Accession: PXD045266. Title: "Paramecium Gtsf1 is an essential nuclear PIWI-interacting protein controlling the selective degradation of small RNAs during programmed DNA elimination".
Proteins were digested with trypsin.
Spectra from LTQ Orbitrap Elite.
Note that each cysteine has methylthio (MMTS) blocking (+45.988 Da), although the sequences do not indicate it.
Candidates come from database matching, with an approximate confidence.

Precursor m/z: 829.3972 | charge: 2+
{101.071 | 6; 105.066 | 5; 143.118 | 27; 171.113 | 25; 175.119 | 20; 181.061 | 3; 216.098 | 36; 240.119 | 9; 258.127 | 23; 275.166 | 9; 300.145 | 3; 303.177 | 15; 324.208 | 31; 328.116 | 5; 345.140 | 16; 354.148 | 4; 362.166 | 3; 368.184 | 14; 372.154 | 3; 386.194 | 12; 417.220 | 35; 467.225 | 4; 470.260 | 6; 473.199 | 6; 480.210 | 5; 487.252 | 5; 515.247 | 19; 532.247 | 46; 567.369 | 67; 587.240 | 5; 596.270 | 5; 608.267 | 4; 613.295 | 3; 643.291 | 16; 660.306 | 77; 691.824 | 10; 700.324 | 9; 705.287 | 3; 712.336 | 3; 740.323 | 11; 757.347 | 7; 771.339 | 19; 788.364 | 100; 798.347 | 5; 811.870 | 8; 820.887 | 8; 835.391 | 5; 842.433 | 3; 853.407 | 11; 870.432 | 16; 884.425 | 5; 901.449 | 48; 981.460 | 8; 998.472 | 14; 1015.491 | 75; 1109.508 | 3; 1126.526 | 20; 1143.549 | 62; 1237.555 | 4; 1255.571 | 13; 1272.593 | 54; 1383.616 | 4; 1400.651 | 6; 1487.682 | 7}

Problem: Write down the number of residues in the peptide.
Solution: Residue count: 14.

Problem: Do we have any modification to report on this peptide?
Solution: No modifications to list.

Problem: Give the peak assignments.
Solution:
y1 +R	175.119
y2 +Q	303.177
y3 +N	417.220
y4 +D	532.247
y5 +Q	660.306
y6 +Q	788.364
y7 +L	901.449
y8 +N	1015.491
y9 +Q	1143.549
y10 +E	1272.593
y11 +Q	1400.651
y12 +S	1487.682
b2 +GL	171.113
b5 +SQE	515.247
b7 +QN	757.347
b8 +L	870.432
y6-NH3	771.339
y7-NH3	884.425
y10-NH3	1255.571
y11-NH3	1383.616
y11-H2O++	691.824
b7-NH3	740.323
b8-NH3	853.407
b9-NH3	981.460
a2	143.118
a5	487.252
a8	842.433
precursor-NH3++	820.887
SQ internal	216.098
SQE internal	345.140
EQN internal	372.154
SQEQ internal	473.199
Q immonium	101.071

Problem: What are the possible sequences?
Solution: {"GLSQEQNLQQDNQR": "99%"}